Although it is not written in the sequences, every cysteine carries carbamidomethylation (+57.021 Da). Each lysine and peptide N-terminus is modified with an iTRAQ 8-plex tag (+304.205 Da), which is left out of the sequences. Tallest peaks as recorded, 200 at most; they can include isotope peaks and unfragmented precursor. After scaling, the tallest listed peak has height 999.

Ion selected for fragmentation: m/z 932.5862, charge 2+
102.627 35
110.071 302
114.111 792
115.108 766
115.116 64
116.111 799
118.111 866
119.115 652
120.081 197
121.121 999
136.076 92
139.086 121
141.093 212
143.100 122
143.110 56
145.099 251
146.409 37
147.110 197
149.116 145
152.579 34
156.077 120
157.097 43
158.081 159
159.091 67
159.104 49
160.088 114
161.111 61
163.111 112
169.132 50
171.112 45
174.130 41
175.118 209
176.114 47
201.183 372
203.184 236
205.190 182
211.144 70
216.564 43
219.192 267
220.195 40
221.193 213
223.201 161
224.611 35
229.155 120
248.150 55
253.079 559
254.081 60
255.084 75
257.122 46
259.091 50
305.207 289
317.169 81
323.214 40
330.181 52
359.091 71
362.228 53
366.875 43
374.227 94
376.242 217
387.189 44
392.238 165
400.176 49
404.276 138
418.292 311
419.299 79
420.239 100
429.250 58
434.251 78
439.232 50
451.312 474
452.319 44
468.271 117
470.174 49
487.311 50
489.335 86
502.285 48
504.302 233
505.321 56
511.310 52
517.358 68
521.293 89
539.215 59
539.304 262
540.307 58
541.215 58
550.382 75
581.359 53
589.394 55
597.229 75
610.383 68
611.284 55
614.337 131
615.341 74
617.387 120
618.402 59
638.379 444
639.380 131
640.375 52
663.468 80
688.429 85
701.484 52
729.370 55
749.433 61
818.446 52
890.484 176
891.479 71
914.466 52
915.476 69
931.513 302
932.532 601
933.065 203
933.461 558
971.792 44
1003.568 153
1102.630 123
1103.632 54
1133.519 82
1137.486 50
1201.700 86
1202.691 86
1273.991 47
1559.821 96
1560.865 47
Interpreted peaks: 114.111 = reporter ion; 115.108 = reporter ion; 115.116 = reporter ion; 116.111 = reporter ion; 118.111 = reporter ion; 119.115 = reporter ion; 121.121 = reporter ion; 305.207 = cleaved tag; 376.242 = b1; 451.312 = y1; 452.319 = y1 isotope; 504.302 = b2; 550.382 = y2; 589.394 = a3; 617.387 = b3; 663.468 = y3; 688.429 = b4; 890.484 = b6; 1003.568 = b7; 1102.630 = b8; 1103.632 = b8 isotope; 1201.700 = b9
Ranking:
* AQIASDLVVLVK (confidence 99%)
Mods: only the fixed ones
Elemental formula: C71[13C]14H150N20[15N]2O23
Calculated monoisotopic mass: 1863.1655 Da
Error: -4.1 ppm
Bonds covered: 10 of 11
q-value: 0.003
Source protein: Carboxypeptidase (C7M84_002022, A0A423TS39)
Position in protein: 25-36
Taxon: Penaeus vannamei
Cleavage: one end was not made by the enzyme
Stretches of unproven order: S5-D6

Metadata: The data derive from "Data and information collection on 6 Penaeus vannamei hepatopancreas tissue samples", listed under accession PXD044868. Origin (species): Penaeus vannamei. Recorded for this sample: material: hepatopancreas; treatment: white spot syndrome virus infection; time: 12 h post infection. Protease for the digest: trypsin. Instrument for these spectra: Q Exactive HF.